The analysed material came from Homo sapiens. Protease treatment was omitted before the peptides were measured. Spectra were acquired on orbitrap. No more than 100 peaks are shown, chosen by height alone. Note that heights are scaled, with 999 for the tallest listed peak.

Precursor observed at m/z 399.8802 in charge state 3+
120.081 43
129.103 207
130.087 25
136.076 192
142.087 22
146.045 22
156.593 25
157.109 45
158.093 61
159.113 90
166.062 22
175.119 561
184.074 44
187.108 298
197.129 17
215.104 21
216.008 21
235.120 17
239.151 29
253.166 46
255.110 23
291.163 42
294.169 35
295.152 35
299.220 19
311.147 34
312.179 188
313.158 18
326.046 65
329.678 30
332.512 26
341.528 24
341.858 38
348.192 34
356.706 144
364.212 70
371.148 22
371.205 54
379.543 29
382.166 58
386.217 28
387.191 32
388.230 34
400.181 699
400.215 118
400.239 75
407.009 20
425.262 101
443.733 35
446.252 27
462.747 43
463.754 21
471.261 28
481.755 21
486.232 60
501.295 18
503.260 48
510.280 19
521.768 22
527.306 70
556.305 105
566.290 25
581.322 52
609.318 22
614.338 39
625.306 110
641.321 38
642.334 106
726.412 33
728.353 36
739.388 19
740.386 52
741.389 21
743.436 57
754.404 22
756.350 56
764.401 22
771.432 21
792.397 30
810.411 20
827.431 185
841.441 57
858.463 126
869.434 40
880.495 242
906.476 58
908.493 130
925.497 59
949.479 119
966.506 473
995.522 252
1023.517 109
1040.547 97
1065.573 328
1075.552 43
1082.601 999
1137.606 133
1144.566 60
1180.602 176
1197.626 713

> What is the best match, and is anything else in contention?
DVRDRMIHR (very strong)

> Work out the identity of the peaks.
{"156.593": "y2^2", "157.109": "y1-H2O", "158.093": "y1-NH3", "175.119": "y1", "187.108": "a2", "215.104": "b2", "294.169": "y2-H2O", "295.152": "y2-NH3", "312.179": "y2", "313.158": "b5-NH3^2", "348.192": "y5-NH3^2", "356.706": "y5^2", "371.205": "b3", "387.191": "b6^2", "425.262": "y3", "443.733": "b7^2", "486.232": "b4", "503.260": "b8-H2O^2", "527.306": "int. VRDR", "556.305": "y4", "614.338": "a5", "625.306": "b5-NH3", "642.334": "b5", "756.350": "b6-NH3", "810.411": "y6-NH3", "827.431": "y6", "869.434": "b7-NH3", "966.506": "y7-NH3", "995.522": "a8", "1023.517": "b8", "1065.573": "y8-NH3", "1082.601": "y8", "1197.626": "precursor"}

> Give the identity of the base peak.
m/z: 1082.601 | Ion: y8 | Description: the last 8 residues (VRDRMIHR), charge 1+

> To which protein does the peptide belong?
Actin-binding LIM protein 1 (ABLIM1, O14639), residues 441 to 449.

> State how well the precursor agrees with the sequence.
Taking 399.8805 as the calculated m/z, the error equals -0.7 ppm.